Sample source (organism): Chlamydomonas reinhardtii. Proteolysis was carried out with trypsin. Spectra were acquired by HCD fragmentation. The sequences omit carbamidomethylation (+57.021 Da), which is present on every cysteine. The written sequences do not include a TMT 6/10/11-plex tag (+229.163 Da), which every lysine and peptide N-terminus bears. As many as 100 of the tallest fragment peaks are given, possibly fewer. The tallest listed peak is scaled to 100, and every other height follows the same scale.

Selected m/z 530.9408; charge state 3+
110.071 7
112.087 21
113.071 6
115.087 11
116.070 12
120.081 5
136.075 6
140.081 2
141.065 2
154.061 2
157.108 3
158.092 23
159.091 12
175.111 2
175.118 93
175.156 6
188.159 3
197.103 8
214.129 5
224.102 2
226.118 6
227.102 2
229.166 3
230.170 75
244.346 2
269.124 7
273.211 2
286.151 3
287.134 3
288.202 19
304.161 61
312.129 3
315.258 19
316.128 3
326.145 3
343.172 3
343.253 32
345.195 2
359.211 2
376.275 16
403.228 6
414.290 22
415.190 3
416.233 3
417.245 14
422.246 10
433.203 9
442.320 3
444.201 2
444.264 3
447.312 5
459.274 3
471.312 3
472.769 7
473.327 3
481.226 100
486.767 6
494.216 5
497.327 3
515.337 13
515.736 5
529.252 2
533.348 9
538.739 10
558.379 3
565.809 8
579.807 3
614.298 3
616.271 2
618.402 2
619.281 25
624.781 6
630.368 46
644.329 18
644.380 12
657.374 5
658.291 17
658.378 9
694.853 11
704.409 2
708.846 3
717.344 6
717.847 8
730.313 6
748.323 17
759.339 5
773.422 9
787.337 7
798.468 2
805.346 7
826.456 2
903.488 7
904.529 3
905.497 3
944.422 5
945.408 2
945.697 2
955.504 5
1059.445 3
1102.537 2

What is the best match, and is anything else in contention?
IATN[+0.9840]GREWEER
Match confidence: almost certain
Runners-up: none found

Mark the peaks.
175.118 y1; 304.161 y2; 433.203 y3; 619.281 y4; 748.323 y5; 481.226 y7²⁺; 538.739 y8²⁺; 624.781 y10²⁺; 343.253 b1; 414.290 b2; 515.337 b3; 630.368 b4; 422.246 b6²⁺; 486.767 b7²⁺; 579.807 b8²⁺; 644.329 b9²⁺; 708.846 b10²⁺; 157.108 y1-H2O; 158.092 y1-NH3; 286.151 y2-H2O; 287.134 y2-NH3; 415.190 y3-H2O; 730.313 y5-H2O; 444.201 y6-NH3²⁺; 944.422 y7-NH3; 1059.445 y8-NH3; 616.271 y10-NH3²⁺; 497.327 b3-H2O; 826.456 b6-NH3; 955.504 b7-NH3; 315.258 a1; 214.129 int GR; 316.128 int EW; 343.172 int GRE; 529.252 int GREW; 112.087 imm(R-NH3); 159.091 imm(W); 230.170 cleaved tag

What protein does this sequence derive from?
Dynein regulatory complex subunit 2 (DRC2, A8JB22), residues 285 to 295.